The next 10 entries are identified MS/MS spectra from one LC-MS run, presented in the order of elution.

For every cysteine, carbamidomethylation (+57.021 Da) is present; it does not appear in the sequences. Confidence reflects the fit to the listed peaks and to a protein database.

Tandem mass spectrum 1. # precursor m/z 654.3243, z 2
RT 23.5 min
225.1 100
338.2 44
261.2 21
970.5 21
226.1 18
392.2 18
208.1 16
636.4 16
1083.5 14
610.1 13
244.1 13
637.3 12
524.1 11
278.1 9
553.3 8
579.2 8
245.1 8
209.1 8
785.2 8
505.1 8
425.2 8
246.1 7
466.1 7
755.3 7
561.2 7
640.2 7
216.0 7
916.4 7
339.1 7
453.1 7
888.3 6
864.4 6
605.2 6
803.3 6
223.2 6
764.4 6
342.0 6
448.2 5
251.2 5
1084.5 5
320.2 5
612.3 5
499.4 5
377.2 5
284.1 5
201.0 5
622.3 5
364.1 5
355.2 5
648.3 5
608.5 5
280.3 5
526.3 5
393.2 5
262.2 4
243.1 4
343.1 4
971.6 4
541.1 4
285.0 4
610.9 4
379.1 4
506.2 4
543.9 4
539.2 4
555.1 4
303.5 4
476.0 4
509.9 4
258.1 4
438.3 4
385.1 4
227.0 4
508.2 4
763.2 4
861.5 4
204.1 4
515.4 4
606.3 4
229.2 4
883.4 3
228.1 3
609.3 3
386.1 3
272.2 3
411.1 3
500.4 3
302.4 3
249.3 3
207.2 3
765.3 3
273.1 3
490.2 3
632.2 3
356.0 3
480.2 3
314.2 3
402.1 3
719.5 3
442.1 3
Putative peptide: SHISQSYIMNK
Est. probability: 99%
Elemental formula: C56H90N16O18S
Fragment assignments:
mz,ion
225.1,b2
338.2,b3
261.2,y2
970.5,y8
392.2,y3
208.1,b2-NH3
1083.5,y9
244.1,y2-NH3
553.3,b5
425.2,b4
755.3,y6
640.2,b6
916.4,b8
803.3,b7
1084.5,y9 M+1
320.2,b3-H2O
622.3,b6-H2O
393.2,y3 M+1
243.1,y2-H2O
971.6,y8 M+1
883.4,y7

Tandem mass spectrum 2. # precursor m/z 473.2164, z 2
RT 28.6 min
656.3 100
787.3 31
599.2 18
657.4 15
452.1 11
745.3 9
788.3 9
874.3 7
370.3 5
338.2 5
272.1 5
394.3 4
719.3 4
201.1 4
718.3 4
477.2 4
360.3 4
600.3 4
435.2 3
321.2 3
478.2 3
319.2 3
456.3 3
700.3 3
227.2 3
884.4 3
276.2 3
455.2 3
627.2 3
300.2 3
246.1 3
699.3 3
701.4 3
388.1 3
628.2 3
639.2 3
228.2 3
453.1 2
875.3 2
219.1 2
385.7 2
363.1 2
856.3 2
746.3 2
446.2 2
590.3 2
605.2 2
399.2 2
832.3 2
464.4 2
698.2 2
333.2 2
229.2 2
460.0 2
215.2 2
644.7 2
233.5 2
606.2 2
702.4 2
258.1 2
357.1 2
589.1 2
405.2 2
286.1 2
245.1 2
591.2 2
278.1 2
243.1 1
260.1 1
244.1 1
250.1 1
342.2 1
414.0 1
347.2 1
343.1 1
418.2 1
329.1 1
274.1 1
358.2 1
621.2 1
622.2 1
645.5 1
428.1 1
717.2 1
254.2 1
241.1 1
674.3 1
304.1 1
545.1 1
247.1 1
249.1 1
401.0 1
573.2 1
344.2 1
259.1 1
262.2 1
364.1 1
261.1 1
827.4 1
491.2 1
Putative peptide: ASMGFNYR
Est. probability: 99%
Elemental formula: C41H60N12O12S
Fragment assignments:
mz,ion
656.3,y5
787.3,y6
599.2,y4
657.4,y5 M+1
452.1,y3
788.3,y6 M+1
874.3,y7
338.2,y2
272.1,b3-H2O
600.3,y4 M+1
435.2,y3-NH3
321.2,y2-NH3
639.2,y5-NH3
453.1,y3 M+1
875.3,y7 M+1
856.3,y7-H2O
590.3,b6-H2O

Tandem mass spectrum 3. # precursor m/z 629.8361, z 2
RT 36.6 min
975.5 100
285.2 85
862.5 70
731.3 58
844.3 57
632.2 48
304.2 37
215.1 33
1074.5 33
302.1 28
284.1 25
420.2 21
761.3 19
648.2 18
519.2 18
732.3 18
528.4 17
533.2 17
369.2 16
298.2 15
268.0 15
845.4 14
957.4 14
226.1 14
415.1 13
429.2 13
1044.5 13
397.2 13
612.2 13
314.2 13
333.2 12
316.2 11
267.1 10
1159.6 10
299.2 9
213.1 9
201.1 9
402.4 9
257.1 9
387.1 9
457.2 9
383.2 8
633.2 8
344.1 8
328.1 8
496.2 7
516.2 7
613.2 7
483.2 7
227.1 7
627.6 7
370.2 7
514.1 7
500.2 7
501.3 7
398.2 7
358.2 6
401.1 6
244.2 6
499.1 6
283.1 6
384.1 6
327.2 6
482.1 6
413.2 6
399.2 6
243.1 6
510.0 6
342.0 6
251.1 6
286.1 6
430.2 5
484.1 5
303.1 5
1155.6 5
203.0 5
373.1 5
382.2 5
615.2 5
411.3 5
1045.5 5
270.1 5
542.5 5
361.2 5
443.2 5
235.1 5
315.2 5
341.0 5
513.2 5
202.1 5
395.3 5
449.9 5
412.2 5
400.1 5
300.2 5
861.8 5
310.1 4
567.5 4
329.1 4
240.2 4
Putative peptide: VDSLLVVNDER
Est. probability: 99%
Elemental formula: C53H91N15O20
Fragment assignments:
mz,ion
731.3,y6
844.3,y7
632.2,y5
304.2,y2
215.1,b2
302.1,b3
284.1,b3-H2O
732.3,y6 M+1
528.4,b5
533.2,y4
845.4,y7 M+1
957.4,y8
415.1,b4
1044.5,y9
397.2,b4-H2O
1159.6,y10
387.1,a4
633.2,y5 M+1
516.2,y4-NH3
401.1,y3-H2O
615.2,y5-NH3
1045.5,y9 M+1

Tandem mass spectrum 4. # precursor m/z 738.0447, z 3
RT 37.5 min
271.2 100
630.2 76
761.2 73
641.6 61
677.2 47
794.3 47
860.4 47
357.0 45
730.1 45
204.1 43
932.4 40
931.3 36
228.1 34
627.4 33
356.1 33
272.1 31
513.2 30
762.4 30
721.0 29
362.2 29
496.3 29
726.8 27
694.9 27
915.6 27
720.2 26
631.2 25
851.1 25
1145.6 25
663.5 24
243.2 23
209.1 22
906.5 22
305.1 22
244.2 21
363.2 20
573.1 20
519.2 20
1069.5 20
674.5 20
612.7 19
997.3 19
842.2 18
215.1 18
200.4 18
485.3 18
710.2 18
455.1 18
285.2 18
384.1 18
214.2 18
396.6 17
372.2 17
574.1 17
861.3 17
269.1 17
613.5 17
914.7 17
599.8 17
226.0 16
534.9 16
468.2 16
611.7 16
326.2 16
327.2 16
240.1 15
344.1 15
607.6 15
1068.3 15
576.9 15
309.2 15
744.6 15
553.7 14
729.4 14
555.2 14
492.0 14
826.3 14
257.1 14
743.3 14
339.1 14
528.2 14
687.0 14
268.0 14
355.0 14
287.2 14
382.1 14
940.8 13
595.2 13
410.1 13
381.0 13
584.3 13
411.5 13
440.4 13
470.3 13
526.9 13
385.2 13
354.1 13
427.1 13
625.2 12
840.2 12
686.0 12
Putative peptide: GVNLEIKGGEFHAVMGPNGTGK
Est. probability: 99%
Elemental formula: C96H154N28O30S
Fragment assignments:
mz,ion
271.2,b3
630.2,y7
761.2,y8
641.6,b12 2+
677.2,b13 2+
794.3,y16 2+ or b8-NH3
860.4,y9
357.0,y11 3+
730.1,y15 2+
204.1,y2
931.3,y10
513.2,b5
762.4,y8 M+1
362.2,y4
631.2,y7 M+1
305.1,y3
573.1,y6 or b11 2+
384.1,b4
861.3,y9 M+1
534.9,y11 2+
287.2,y6 2+ or y3-H2O

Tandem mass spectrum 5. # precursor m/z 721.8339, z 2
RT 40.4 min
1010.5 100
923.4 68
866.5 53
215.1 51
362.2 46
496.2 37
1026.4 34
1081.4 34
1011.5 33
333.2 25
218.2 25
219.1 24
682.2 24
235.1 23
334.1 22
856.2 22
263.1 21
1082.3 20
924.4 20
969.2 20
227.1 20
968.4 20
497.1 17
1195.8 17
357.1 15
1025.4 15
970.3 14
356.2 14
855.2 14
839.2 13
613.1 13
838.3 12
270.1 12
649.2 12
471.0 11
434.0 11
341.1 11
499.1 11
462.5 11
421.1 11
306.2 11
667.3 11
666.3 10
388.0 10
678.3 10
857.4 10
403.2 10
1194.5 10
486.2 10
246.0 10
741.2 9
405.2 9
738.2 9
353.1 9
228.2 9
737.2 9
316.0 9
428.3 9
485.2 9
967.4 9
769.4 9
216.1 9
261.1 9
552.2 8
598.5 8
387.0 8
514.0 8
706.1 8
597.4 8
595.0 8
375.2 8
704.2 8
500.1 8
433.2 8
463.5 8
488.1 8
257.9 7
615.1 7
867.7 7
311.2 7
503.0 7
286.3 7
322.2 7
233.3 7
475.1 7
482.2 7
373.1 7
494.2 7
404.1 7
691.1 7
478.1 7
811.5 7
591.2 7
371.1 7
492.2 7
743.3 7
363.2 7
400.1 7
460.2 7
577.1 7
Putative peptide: VDFASGPSWYDAK
Est. probability: 99%
Elemental formula: C67H91N15O21
Fragment assignments:
mz,ion
1010.5,y9
923.4,y8
866.5,y7
215.1,b2
362.2,b3
496.2,y4
1081.4,y10
1011.5,y9 M+1
333.2,y3
218.2,y2
682.2,y5
1082.3,y10 M+1
924.4,y8 M+1
405.2,a4
769.4,y6
433.2,b4
492.2,a5
743.3,b8-H2O
363.2,b3 M+1
577.1,b6

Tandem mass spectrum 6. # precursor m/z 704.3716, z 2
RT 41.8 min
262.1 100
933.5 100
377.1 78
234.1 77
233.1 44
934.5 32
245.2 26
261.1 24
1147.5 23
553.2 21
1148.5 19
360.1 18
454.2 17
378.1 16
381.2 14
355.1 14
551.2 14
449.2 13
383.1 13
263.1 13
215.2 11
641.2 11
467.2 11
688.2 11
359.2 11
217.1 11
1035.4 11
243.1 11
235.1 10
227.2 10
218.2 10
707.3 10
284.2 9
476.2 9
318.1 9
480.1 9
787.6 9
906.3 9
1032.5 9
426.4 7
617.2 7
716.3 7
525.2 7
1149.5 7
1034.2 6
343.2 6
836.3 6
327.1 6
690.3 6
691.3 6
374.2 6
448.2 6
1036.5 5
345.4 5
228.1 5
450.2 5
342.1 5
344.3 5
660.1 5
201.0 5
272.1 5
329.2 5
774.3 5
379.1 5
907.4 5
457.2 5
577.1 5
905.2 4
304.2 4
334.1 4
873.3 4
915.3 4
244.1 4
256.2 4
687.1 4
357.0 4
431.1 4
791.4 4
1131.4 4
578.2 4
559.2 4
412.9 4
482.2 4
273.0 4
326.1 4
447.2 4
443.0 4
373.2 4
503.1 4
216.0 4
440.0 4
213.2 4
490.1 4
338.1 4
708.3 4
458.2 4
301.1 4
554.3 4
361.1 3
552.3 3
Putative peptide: FILENTLQACAK
Est. probability: 90%
Elemental formula: C62H102N16O19S
Fragment assignments:
mz,ion
233.1,a2
261.1,b2
1147.5,y10
1148.5,y10 M+1
360.1,y3-H2O
449.2,y4
243.1,b2-H2O
617.2,b5
374.2,b3
450.2,y4 M+1
201.0,y2-NH3
577.1,y5
791.4,y7
559.2,y5-H2O
503.1,b4

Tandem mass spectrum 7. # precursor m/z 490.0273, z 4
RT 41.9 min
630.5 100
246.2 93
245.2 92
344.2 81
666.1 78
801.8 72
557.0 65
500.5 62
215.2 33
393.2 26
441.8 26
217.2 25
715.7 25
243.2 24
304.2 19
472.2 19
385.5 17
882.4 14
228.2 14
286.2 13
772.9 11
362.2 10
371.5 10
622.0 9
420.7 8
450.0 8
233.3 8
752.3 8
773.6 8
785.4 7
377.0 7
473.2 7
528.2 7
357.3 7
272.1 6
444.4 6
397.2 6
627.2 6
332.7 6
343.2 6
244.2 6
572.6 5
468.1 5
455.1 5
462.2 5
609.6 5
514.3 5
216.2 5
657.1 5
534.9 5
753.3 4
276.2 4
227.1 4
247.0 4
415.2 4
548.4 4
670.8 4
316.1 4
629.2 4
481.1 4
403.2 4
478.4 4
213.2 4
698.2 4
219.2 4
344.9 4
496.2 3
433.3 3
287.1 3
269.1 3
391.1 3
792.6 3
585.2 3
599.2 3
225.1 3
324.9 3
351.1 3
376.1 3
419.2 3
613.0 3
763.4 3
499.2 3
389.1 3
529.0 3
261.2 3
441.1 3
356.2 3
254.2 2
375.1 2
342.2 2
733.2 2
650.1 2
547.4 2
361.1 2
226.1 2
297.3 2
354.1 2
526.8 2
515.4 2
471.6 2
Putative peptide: LEIGDVAFITENRKPVR
Est. probability: 99%
Elemental formula: C87H145N25O26
Fragment assignments:
mz,ion
630.5,y10 2+
666.1,y11 2+
801.8,y14 2+
557.0,y9 2+
500.5,y8 2+
215.2,a2
715.7,y12 2+
243.2,b2
385.5,y6 2+
772.9,y13 2+
371.5,y3 or y9 3+
420.7,y10 3+
528.2,b5
627.2,b6
529.0,b5 M+1
356.2,b3

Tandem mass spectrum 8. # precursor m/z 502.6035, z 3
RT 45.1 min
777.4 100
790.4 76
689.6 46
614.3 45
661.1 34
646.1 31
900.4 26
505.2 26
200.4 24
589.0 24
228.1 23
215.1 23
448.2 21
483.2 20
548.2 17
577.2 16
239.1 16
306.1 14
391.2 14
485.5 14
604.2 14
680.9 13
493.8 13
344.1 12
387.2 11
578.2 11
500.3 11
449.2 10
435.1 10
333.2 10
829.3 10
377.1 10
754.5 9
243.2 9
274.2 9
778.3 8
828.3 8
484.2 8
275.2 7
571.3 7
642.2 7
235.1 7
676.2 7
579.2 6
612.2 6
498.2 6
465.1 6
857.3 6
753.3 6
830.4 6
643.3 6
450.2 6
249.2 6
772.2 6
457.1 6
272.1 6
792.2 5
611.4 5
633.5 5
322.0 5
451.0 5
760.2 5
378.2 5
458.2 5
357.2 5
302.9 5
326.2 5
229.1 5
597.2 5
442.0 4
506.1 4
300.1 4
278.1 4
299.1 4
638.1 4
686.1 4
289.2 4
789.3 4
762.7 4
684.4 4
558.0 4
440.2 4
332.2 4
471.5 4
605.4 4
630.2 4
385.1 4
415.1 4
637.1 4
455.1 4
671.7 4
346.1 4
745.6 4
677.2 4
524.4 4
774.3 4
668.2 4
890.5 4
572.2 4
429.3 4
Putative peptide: AAELIYAGIVGDTGR
Est. probability: 90%
Elemental formula: C66H108N18O22
Fragment assignments:
mz,ion
661.1,b6
505.2,y5
215.1,y2-NH3
448.2,y4
604.2,y6
333.2,y3
498.2,b5
272.1,b3
506.1,y5 M+1
789.3,b8
605.4,y6 M+1
385.1,b4
774.3,y8

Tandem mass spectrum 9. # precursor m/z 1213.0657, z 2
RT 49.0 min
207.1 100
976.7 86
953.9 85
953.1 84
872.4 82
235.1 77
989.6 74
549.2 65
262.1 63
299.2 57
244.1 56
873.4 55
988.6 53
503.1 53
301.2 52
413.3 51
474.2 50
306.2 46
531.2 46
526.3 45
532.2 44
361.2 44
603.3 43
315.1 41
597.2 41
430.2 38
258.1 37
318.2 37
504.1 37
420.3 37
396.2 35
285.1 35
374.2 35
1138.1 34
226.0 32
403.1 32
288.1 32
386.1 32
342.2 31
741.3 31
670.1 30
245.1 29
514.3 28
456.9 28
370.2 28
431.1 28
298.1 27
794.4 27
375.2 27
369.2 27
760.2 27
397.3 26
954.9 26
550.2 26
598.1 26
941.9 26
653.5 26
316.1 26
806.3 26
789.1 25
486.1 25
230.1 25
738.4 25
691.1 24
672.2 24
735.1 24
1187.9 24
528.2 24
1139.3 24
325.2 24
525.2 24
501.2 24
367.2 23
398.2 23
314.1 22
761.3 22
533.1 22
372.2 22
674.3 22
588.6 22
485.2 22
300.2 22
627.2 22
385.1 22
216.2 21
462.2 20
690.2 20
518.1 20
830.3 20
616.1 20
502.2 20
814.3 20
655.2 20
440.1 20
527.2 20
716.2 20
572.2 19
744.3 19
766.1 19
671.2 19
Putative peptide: QTALEAYEHQDYPFEELVDK
Est. probability: 99%
Elemental formula: C109H157N25O38
Fragment assignments:
mz,ion
976.7,b16 2+ or y8
262.1,y2
301.2,b3
474.2,y4
526.3,b5-NH3
361.2,y3
603.3,y5
941.9,y15 2+
230.1,b2
525.2,b5-H2O
527.2,b5-NH3 M+1

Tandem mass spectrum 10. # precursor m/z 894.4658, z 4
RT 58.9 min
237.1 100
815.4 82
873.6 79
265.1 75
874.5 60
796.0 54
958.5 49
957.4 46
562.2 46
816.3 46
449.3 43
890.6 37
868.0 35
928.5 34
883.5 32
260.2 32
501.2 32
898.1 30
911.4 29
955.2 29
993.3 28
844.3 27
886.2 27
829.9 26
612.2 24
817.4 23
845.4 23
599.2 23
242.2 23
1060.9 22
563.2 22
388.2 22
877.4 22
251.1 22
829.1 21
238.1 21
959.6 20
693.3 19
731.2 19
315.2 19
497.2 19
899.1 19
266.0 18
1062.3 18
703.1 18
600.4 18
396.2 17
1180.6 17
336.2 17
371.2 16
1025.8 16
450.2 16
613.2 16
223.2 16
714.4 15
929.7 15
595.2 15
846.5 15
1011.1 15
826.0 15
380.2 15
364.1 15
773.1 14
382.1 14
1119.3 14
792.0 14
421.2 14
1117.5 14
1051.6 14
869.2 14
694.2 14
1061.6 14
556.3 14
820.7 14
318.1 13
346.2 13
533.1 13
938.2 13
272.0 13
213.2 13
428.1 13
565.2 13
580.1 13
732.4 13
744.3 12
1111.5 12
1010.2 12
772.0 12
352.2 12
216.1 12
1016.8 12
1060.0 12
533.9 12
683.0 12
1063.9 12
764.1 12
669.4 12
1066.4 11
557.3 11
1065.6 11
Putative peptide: TYMPTHLIPGINDDVLHDSIYNHITNVLQLK
Est. probability: 99%
Elemental formula: C161H252N42O48S
Fragment assignments:
mz,ion
237.1,a2
815.4,y7
873.6,y23 3+
265.1,b2
957.4,b8
816.3,y7 M+1
928.5,y8
260.2,y2
501.2,y4
898.1,y15 2+
844.3,b7
388.2,y3
731.2,b6
600.4,y5
396.2,b3
371.2,y3-NH3
714.4,y6
929.7,y8 M+1
1119.3,y19 2+
1061.6,y18 2+
556.3,b10 2+
1111.5,b10
772.0,y13 2+
1065.6,y9

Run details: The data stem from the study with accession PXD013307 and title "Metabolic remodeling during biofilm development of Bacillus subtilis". The sample under study is from Bacillus subtilis subsp. subtilis NCIB 3610 = ATCC 6051 = DSM 10. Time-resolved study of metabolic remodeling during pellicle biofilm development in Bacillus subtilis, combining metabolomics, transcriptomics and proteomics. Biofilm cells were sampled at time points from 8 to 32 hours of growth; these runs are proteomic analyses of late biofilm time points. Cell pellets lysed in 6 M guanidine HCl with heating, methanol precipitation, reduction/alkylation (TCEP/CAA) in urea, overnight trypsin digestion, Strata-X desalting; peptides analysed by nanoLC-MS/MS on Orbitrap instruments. Digestion: trypsin. Peptide fragmentation: HCD. Fragments were measured at unit resolution, so match them within 0.5 m/z.